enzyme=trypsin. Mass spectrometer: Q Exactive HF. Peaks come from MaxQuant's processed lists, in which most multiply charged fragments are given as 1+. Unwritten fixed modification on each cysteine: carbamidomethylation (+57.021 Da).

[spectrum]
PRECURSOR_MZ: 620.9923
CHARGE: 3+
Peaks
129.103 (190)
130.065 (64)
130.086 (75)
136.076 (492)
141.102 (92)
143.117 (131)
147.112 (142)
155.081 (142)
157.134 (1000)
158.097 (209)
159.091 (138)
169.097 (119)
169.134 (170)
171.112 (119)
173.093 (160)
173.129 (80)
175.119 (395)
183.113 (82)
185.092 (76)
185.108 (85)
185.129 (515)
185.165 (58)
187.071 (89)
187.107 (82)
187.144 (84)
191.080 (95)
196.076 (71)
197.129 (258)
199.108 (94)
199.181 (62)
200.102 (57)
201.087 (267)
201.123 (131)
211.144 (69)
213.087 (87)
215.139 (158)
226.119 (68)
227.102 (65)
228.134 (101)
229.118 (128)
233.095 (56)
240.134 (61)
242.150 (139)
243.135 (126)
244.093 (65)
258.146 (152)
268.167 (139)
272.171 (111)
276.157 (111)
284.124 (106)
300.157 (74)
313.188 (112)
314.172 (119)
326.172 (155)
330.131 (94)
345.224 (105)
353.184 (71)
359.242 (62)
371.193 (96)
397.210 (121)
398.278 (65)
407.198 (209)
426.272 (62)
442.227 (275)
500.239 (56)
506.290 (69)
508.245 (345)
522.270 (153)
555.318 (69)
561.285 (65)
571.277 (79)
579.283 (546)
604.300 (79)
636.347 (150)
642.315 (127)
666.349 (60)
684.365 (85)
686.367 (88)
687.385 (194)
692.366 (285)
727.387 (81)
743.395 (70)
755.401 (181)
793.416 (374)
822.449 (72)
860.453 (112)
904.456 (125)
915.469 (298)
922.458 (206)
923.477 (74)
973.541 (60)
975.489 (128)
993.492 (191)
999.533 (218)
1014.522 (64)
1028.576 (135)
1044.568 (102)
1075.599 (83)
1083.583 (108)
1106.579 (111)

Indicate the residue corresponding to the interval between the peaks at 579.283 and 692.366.
The gap comes to 113.083. The residue that fits is leucine or isoleucine (L/I), residue mass 113.084.

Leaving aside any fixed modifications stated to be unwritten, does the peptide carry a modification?
No, there is none to report.

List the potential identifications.
AIAGIEAELAETLATMEK
Assignment confidence: secure

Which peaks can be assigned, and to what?
157.134 (a(2)), 579.283 (y(5)), 185.129 (b(2)), 793.416 (y(7)), 508.245 (y(4)), 692.366 (y(6)), 407.198 (y(3)), 922.458 (y(8)), 993.492 (y(9)), 129.103 (y(1)-H2O), 755.401 (b(8)), 258.146 (y(2)-H2O), 147.112 (y(1)), 242.150 (int. IAG), 975.489 (y(9)-H2O), 397.210 (y(7)²⁺), 314.172 (int. IEA), 313.188 (b(4)), 1106.579 (y(10)), 276.157 (y(2)), 371.193 (int. AGIE), 330.131 (int. EAE), 130.086 (y(1)-NH3), 300.157 (int. GIE), 555.318 (b(6)), 398.278 (a(5)), 426.272 (b(5))

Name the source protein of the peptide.
UvrABC system protein B (uvrB, A0ABY3Z926), residues 296 to 313.